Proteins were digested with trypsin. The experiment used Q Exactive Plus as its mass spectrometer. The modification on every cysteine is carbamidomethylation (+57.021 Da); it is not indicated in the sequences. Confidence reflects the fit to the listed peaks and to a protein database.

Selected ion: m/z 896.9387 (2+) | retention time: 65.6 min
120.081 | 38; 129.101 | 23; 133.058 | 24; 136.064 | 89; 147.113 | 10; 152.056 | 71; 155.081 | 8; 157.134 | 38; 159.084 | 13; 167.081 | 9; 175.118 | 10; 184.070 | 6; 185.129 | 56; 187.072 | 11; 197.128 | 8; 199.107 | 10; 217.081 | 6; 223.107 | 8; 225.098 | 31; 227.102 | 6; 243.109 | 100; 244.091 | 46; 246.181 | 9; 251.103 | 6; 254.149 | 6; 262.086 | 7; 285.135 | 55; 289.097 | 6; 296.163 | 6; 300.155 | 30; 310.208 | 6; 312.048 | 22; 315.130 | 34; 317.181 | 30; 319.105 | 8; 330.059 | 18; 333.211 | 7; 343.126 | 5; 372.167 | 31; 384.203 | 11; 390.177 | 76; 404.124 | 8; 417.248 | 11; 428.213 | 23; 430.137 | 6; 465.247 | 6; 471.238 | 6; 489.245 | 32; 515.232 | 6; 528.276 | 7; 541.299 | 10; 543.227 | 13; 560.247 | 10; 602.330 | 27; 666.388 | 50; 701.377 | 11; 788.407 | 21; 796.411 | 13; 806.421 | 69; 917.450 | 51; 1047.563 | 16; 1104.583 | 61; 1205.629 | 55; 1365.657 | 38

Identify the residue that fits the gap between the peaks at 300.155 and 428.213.
Here the gap is 128.058, a match for glutamine (Q) with its residue mass of 128.059.

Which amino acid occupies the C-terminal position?
Serine [S].

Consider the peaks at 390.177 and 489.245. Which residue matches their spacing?
They sit 99.068 apart, and that matches valine (V) (residue mass 99.068).

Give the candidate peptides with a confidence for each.
LADQCTGLQGFLVFHS
Estimated confidence: 99%

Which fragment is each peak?
m/z 243.11: y2 +HS
m/z 390.18: y3 +F
m/z 489.25: y4 +V
m/z 602.33: y5 +L
m/z 806.42: y7 +GF
m/z 1047.56: y9 +LQ
m/z 1104.58: y10 +G
m/z 1205.63: y11 +T
m/z 1365.66: y12 +C
m/z 185.13: b2 +LA
m/z 300.16: b3 +D
m/z 428.21: b4 +Q
m/z 225.10: y2-H2O
m/z 372.17: y3-H2O
m/z 471.24: y4-H2O
m/z 788.41: y7-H2O
m/z 917.45: y8-NH3
m/z 157.13: a2
m/z 187.07: internal AD
m/z 244.09: internal DQ
m/z 262.09: internal CT
m/z 285.14: internal FH
m/z 289.10: internal QC
m/z 315.13: internal ADQ
m/z 319.11: internal CTG
m/z 384.20: internal VFH
m/z 404.12: internal DQC
m/z 417.25: internal GFLV
m/z 120.08: immonium F

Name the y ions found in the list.
y2, y3, y4, y5, y7, y9, y10, y11 and y12.

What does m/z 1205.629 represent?
m/z 1205.629 is assigned as y11, that is, the last 11 residues (TGLQGFLVFHS), charge 1+.

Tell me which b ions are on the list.
b2, b3 and b4.